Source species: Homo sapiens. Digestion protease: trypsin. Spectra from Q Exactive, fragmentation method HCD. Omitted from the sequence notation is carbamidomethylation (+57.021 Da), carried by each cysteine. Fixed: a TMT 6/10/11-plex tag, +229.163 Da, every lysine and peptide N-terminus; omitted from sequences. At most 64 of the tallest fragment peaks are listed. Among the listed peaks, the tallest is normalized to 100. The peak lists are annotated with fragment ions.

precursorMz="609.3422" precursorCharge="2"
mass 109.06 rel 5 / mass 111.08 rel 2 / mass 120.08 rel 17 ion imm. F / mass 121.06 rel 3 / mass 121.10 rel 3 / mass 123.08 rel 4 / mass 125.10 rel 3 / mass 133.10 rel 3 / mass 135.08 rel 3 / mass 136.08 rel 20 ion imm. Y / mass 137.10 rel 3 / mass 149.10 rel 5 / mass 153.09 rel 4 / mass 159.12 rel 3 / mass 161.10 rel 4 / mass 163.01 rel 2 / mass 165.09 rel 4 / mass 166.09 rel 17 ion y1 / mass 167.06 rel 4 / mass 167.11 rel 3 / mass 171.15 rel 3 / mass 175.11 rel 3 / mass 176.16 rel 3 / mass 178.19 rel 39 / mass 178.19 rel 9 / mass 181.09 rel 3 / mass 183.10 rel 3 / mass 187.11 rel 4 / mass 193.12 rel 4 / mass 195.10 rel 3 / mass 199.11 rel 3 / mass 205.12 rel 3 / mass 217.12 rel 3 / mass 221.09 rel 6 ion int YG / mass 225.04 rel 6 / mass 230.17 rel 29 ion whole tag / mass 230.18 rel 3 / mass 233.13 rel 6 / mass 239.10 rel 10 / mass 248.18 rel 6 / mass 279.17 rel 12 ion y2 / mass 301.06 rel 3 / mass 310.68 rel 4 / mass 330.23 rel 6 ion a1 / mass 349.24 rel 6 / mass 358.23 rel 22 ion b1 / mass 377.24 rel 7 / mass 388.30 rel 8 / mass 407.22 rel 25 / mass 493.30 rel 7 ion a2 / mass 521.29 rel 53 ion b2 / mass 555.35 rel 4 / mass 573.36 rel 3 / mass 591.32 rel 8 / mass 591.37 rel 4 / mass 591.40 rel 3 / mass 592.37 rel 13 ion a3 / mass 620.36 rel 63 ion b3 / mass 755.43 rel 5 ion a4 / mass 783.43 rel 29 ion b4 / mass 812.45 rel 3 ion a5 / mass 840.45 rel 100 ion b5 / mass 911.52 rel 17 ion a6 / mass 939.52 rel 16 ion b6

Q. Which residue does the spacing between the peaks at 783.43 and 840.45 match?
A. The match is glycine (G): gap 57.02, residue mass 57.02.

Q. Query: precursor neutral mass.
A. Applying (m/z − 1.00728) × 2 yields 1216.670 Da.

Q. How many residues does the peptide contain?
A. Residues: 8.

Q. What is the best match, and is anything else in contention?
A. QYVYGVLF
Probability: 0.99

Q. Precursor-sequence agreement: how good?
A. From the calculated m/z, 609.3420, an error of +0.3 ppm follows.

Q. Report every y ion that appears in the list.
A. y1 and y2.

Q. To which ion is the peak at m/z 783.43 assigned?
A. m/z 783.43 is due to b4, that is, the first 4 residues (QYVY), charge 1+.